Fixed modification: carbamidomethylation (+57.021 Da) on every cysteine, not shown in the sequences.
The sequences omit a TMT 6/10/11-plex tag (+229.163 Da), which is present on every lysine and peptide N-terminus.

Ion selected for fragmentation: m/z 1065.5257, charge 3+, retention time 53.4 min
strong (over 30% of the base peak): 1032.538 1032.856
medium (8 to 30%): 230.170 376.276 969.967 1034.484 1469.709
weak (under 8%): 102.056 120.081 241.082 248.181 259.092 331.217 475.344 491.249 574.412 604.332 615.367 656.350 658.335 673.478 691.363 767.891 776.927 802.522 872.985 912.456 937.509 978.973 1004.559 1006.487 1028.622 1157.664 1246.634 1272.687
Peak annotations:
376.276 y1 +K
475.344 y2 +V
574.412 y3 +V
673.478 y4 +V
802.522 y5 +E
1028.622 y7 +PE
1157.664 y8 +E
1272.687 y9 +D
872.985 y11^2 +KD
937.509 y12^2 +E
331.217 b1 +T
491.249 b2 +C
604.332 b3 +L
691.363 b4 +S
1006.487 b6 +WE
1246.634 y17-98^2
912.456 b11-98^2
969.967 b12-98^2
1034.484 b13-98^2
1032.538 precursor-98^3
241.082 internal-EE-18
259.092 internal-EE
102.056 imm E
120.081 imm F
230.170 intact tag
Peptide: TCLSWEFS(ph)EKDDEPEEVVVK via the M+1 peak
How sure: 99%
Lower-ranked matches: none close
Modifications: phosphorylation on S8
Elemental formula: C130[13C]12H221N27[15N]3O48PS
Bonds covered: 15 of 19
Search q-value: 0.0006
Precursor neutral mass: 3193.555 Da (M+1 peak)
Residues whose order the peaks leave open: W5-E6, F7-S8, K10-D11, P14-E15

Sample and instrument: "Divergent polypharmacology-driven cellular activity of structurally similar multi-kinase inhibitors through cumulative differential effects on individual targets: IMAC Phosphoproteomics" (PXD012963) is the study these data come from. Species of origin: Homo sapiens. The sample: strain: NCI-H1155; material: cells; health: lung cancer cell line; dose: 1 µM; time: 3 h; extract: IMAC phosphopeptide enrichment; tmt channels: DMSO vehicle, foretinib, cabozantinib (duplicates each). enzyme=trypsin. Recorded on Q Exactive.